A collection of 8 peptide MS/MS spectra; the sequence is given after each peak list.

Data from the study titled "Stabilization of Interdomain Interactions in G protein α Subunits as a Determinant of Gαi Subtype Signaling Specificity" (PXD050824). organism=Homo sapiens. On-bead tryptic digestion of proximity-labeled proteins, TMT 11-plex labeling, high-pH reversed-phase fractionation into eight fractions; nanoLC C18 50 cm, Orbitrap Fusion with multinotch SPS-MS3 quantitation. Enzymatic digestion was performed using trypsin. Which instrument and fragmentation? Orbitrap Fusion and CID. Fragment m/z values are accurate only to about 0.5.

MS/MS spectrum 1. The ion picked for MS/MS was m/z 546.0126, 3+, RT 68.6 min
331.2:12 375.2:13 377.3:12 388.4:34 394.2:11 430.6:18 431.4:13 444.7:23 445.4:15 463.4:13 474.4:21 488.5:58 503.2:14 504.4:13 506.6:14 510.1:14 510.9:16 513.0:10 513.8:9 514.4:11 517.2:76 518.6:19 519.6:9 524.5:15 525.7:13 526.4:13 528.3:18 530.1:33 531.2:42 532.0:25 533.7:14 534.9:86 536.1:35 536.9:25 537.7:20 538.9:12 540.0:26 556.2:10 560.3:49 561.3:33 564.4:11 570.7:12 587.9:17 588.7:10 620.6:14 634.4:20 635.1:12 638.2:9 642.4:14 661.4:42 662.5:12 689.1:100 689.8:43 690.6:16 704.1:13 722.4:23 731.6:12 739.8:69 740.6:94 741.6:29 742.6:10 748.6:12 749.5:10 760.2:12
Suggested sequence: (tmt)-K(tmt)TSLSPTSK(tmt)
Estimated confidence: 99%
Precursor mass error: -1.0 ppm
Explained intensity: 13%
Bonds covered: 5 of 8
Protein: EH domain-binding protein 1 (EHBP1, Q8NDI1)
Location: 755-763
Neutral mass: 1635.016 Da
Peak identities:
b5^2: 488.5
y4: 661.4
b3^2: 388.4
y2: 463.4
y5: 748.6
y4^2: 331.2
y4 13C: 662.5
y3: 564.4

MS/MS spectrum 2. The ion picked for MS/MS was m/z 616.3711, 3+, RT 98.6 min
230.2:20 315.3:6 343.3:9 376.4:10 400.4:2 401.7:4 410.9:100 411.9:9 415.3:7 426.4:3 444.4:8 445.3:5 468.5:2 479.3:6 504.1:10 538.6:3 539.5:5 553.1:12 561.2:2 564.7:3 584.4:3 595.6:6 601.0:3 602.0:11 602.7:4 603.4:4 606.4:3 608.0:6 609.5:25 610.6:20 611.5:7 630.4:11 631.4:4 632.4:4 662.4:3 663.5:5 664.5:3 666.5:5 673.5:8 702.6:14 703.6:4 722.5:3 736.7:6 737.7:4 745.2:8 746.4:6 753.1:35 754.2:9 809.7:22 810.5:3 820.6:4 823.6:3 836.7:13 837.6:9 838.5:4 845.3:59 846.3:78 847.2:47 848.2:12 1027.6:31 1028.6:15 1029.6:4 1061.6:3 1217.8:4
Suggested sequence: (tmt)-LTWPNADSK(tmt)K(tmt)
Estimated confidence: 99%
Precursor mass error: -0.4 ppm
Explained intensity: 39%
Bonds covered: 6 of 9
Protein: Sodium-dependent phosphate transporter 1 (SLC20A1, Q8WUM9)
Location: 448-457
Neutral mass: 1846.091 Da
Peak identities:
y3^2: 410.9
y9^2: 753.1
b7: 1027.6
y7^2: 609.5
b7 13C: 1028.6
y8^2: 702.6
b3: 630.4
y1: 376.4
y5^2: 504.1
b1: 343.3
b2: 444.4
a1: 315.3
b9^2: 736.7
y7: 1217.8
y3: 820.6
b3 13C: 631.4
b2-H2O: 426.4
b5-H2O: 823.6

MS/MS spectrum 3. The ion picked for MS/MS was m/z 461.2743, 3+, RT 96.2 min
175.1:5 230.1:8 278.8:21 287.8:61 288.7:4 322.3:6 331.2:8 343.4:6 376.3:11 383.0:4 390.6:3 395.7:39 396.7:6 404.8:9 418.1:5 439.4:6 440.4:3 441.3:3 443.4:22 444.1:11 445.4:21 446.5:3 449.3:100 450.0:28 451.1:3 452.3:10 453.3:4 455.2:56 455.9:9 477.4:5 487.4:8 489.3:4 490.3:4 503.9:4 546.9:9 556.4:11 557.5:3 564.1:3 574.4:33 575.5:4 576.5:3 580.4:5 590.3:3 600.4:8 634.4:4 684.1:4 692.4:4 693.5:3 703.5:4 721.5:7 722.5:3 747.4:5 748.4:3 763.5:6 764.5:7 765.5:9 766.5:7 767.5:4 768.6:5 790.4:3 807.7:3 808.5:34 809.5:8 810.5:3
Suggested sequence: (tmt)-LGFSSSPTK(tmt)
Estimated confidence: 99%
Precursor mass error: -0.6 ppm
Explained intensity: 43%
Bonds covered: 6 of 8
Protein: Protein AHNAK2 (AHNAK2, Q8IVF2)
Location: 5702-5710
Neutral mass: 1380.801 Da
Peak identities:
y3^2: 287.8
prec-H2O^3: 455.2
b6-H2O^2: 395.7
b6: 808.5
y3: 574.4
y3-H2O: 556.4
y1: 376.3
b6^2: 404.8
b6 13C: 809.5
y4^2: 331.2
b5: 721.5
b1: 343.4
y2: 477.4
b5-H2O: 703.5
y3 13C: 575.5
b4: 634.4
b5 13C: 722.5

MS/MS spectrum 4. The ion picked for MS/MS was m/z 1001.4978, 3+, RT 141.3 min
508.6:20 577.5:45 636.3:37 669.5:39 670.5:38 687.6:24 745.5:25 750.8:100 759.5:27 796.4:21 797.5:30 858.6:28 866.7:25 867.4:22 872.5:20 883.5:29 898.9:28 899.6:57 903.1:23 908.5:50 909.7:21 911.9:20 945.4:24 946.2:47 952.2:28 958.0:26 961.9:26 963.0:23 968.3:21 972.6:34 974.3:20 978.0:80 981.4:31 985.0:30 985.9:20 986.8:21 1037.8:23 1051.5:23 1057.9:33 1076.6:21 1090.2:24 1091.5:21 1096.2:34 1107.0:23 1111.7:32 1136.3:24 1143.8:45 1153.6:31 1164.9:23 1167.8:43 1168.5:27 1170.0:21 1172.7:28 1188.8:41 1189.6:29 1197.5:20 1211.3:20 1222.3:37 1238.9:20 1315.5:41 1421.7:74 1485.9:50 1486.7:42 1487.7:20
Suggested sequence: (tmt)-VFHAITESGVSC(cam)PTVMC(cam)DIFFSLR
Estimated confidence: 90%
Precursor mass error: +0.4 ppm
Explained intensity: 18%
Bonds covered: 7 of 23
Protein: Ras GTPase-activating protein 3 (RASA3, Q14644)
Location: 437-460
Neutral mass: 3001.472 Da
Peak identities:
y12: 1485.9
b19^2: 1167.8
y12 13C: 1486.7
y9: 1188.8
y5: 669.5
b10^2: 636.3
y8: 1057.9
b5: 797.5
b12^2: 759.5
y16^2: 945.4

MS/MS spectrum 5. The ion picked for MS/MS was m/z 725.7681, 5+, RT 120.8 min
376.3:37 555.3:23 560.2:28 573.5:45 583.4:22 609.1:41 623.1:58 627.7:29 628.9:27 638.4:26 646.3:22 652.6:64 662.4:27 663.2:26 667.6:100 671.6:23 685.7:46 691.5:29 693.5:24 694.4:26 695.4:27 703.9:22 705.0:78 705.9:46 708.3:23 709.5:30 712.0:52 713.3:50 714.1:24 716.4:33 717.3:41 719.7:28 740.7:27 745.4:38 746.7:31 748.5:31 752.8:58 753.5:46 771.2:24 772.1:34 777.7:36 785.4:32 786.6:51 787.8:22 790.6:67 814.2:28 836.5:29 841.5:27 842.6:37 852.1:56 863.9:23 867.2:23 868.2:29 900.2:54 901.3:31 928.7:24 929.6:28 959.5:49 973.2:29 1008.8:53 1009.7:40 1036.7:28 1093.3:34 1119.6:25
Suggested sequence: (tmt)-ETGEVVDC(cam)HLSDMLQQLHSVNASK(tmt)PSER
Estimated confidence: 99%
Precursor mass error: -1.0 ppm
Explained intensity: 22%
Bonds covered: 11 of 27
Protein: Serine/threonine-protein kinase PLK1 (PLK1, P53350)
Location: 365-392
Neutral mass: 3623.804 Da
Peak identities:
y19^3: 790.6
y18^3: 752.8
b13^2: 852.1
b12^2: 786.6
b7: 959.5
y16^3 or b10^2: 685.7
b5: 745.4
b17^2: 1093.3
b16^2: 1036.7
y13^2: 841.5
b8: 1119.6
b4: 646.3

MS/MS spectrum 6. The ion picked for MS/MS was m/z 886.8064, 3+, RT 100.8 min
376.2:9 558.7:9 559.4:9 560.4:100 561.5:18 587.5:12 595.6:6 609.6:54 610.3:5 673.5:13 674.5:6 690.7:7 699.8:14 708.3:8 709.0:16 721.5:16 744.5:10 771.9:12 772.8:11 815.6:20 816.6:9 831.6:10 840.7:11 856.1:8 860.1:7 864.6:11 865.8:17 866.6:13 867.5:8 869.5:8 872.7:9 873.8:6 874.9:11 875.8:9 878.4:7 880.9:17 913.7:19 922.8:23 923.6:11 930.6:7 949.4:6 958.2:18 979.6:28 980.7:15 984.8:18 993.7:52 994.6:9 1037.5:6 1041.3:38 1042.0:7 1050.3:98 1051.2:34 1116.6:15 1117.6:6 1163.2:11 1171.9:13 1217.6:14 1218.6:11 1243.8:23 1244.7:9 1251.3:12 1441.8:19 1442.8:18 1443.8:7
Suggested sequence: (tmt)-SPSTTYLHTPTPSEDAAIPSK(tmt)
Estimated confidence: 99%
Precursor mass error: +0.7 ppm
Explained intensity: 68%
Bonds covered: 11 of 20
Protein: Chromatin assembly factor 1 subunit A (CHAF1A, Q13111)
Location: 775-795
Neutral mass: 2657.397 Da
Peak identities:
y3: 560.4
b18^2: 1050.3
b9^2: 609.6
b17^2: 993.7
b18-H2O^2: 1041.3
b7: 979.6
b15^2: 922.8
y10: 1243.8
y6: 815.6
y12: 1441.8
y3 13C: 561.5
b16^2: 958.2
y12 13C: 1442.8
prec-H2O^3: 880.9
y12^2: 721.5
b7 13C: 980.7
b8: 1116.6
b9: 1217.6
y4: 673.5
y20^2: 1171.9
y13^2: 771.9
y14^2: 840.7
b9 13C: 1218.6
y14-H2O^2: 831.6
y5: 744.5
y10 13C: 1244.7
y1: 376.2
y6 13C: 816.6
b14-H2O^2: 856.1
b11^2: 708.3
y7: 930.6
y4 13C: 674.5
b8 13C: 1117.6

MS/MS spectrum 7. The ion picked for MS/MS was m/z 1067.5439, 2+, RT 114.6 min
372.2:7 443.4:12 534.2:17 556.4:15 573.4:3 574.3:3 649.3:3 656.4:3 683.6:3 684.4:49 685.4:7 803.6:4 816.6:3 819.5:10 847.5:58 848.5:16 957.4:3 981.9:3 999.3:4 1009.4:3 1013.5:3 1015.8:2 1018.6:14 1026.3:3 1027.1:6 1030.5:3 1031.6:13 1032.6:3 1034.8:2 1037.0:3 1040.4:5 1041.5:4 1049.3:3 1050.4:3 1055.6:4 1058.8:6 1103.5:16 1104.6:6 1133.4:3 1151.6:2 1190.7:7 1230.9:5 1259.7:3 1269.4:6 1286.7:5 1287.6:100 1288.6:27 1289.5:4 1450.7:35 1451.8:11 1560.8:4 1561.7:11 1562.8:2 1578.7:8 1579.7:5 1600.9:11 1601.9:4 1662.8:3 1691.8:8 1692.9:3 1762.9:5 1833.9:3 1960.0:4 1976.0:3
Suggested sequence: (tmt)-AAALQYPSPSAAQDMVER
Estimated confidence: 99%
Precursor mass error: +0.2 ppm
Explained intensity: 79%
Bonds covered: 12 of 17
Protein: Breast cancer anti-estrogen resistance protein 1 (BCAR1, P56945)
Location: 832-849
Neutral mass: 2133.073 Da
Peak identities:
y12: 1287.6
b6: 847.5
b5: 684.4
y13: 1450.7
y12 13C: 1288.6
y4: 534.2
y10: 1103.5
b4: 556.4
b8: 1031.6
b3: 443.4
y14-NH3: 1561.7
b14: 1600.9
y13 13C: 1451.8
a6: 819.5
y15: 1691.8
y14: 1578.7
y11: 1190.7
b2: 372.2
b5 13C: 685.4
y10 13C: 1104.6
y16: 1762.9
y14 13C: 1579.7
b11: 1286.7
y14-H2O: 1560.8
b14 13C: 1601.9
b17: 1960.0
b8 13C: 1032.6
a5: 656.4
b8-H2O: 1013.5
y15 13C: 1692.9
y17: 1833.9
y5: 649.3
y14-NH3 13C: 1562.8

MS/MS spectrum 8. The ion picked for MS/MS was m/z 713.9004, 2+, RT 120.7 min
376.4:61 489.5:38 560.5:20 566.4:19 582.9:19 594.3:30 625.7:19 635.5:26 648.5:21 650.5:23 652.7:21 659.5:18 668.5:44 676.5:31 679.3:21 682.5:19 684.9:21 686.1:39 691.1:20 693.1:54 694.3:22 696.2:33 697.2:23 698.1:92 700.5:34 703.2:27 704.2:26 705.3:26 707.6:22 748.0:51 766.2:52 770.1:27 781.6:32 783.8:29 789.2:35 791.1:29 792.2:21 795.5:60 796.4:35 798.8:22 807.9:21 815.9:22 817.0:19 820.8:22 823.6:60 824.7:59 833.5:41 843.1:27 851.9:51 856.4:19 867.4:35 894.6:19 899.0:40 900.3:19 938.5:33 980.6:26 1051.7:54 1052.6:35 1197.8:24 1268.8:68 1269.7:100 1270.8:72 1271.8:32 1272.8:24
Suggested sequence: (tmt)-GC(cam)FLC(cam)ALK(tmt)
Estimated confidence: 90%
Precursor mass error: -1.1 ppm
Explained intensity: 18%
Bonds covered: 5 of 7
Protein: Inositol 1,4,5-trisphosphate receptor-interacting protein-like 2 (ITPRIPL2, Q3MIP1)
Location: 205-212
Neutral mass: 1425.786 Da
Peak identities:
y1: 376.4
b7: 1051.7
y5: 833.5
y2: 489.5
b7 13C: 1052.6
b5: 867.4
b6: 938.5
b3: 594.3
y6: 980.6
y3: 560.5
a3: 566.4